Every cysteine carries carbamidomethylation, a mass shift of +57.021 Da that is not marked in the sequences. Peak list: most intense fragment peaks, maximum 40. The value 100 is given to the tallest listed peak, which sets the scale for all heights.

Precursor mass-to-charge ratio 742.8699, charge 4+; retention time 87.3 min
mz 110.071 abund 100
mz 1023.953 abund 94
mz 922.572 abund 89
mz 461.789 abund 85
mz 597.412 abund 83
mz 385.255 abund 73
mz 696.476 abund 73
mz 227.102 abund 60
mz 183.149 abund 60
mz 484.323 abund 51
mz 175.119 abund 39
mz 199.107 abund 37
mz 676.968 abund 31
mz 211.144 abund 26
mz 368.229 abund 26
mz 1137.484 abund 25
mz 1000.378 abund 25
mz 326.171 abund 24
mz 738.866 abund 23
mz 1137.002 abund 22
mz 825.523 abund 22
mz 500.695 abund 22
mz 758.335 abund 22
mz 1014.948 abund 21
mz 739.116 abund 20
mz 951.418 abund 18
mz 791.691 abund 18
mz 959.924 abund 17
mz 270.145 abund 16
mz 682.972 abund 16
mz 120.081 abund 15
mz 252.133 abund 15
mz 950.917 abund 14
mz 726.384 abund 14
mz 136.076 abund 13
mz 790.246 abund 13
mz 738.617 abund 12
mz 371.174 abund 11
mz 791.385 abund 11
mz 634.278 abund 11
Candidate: PLCFDDHDPAVIHENASQPEVLVPIR
Confidence in the match: 0.99
Close rivals: nothing close
Chemical formula: C131H202N36O41S
Mass error: -1.5 ppm
Share of listed intensity explained: 89%
From protein: SWI/SNF-related matrix-associated actin-dependent regulator of chromatin subfamily B member 1 (SMARCB1, Q12824)
Residues: 165-190
Species: Homo sapiens
Precursor neutral mass: 2967.450 Da
Order not shown by the fragments: P1-L2, F4-D8, P9-V11, I12-S17, P24-I25
Matched peaks: 110.071 -> immonium H | 120.081 -> immonium F | 175.119 -> y1 | 183.149 -> a2 | 199.107 -> internal PE-CO | 211.144 -> b2 | 227.102 -> internal PE | 326.171 -> internal PEV | 368.229 -> y3-NH3 | 371.174 -> b3 | 385.255 -> y3 | 461.789 -> y8 2+ | 484.323 -> y4 | 500.695 -> b8 2+ | 597.412 -> y5 | 634.278 -> b11 2+ | 682.972 -> b18 3+ | 696.476 -> y6 | 738.617 -> parent-NH3 4+ | 738.866 -> parent-NH3 4+ iso1 | 739.116 -> parent-NH3 4+ iso2 | 758.335 -> b20 3+ | 825.523 -> y7 | 922.572 -> y8 | 950.917 -> b17-H2O 2+ | 951.418 -> b17-NH3 2+ | 959.924 -> b17 2+ | 1000.378 -> b8 | 1014.948 -> b18-H2O 2+ | 1023.953 -> b18 2+ | 1137.002 -> b20 2+

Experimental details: The sample was prepared from Homo sapiens. Sample details: strain: Expi293F; material: purified recombinant PBAF complex bound to acetylated nucleosome; treatment: DSS cross-linking with ADP-BeF3. Digestion was done with trypsin. How were the spectra acquired? On Q Exactive, using HCD.